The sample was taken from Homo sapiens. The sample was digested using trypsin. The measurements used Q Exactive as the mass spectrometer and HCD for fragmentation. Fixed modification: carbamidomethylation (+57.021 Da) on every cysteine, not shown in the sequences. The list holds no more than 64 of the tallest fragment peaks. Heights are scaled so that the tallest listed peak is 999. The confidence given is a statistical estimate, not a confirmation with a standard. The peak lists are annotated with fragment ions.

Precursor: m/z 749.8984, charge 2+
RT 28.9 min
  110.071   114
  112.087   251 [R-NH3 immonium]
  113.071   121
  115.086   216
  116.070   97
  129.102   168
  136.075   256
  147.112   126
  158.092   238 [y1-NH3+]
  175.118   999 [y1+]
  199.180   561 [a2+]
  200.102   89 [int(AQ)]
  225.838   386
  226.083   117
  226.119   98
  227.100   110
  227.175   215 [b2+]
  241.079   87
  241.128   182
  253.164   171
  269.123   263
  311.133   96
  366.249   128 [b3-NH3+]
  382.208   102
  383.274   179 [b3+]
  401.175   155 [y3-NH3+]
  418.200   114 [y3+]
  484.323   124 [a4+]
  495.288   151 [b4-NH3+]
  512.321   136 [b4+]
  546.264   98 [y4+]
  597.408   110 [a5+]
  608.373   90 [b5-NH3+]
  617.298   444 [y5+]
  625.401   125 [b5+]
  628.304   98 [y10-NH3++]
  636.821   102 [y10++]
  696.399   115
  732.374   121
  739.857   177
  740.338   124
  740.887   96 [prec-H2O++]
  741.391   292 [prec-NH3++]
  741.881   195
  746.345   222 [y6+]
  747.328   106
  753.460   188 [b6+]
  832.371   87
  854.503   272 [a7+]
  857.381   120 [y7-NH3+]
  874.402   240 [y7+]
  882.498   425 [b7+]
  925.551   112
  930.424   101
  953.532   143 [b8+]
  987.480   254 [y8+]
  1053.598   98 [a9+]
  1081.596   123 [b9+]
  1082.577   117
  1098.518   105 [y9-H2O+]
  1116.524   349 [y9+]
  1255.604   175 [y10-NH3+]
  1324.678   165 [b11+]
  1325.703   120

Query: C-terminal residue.
Arginine [R].

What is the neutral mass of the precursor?
M = (m/z − 1.00728) × 2 = 1497.782 Da.

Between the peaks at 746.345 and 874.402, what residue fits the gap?
The peaks are 128.057 apart, matching glutamine (Q) with residue mass 128.059.

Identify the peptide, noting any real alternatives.
LLRELQEAQNER
Confidence: 99%
Other candidates: none

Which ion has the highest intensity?
The ion at m/z 175.118 is y1+, corresponding to the last residue (R), charge 1+.

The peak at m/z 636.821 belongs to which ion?
Identity of m/z 636.821: y10++ - the last 10 residues (RELQEAQNER), charge 2+.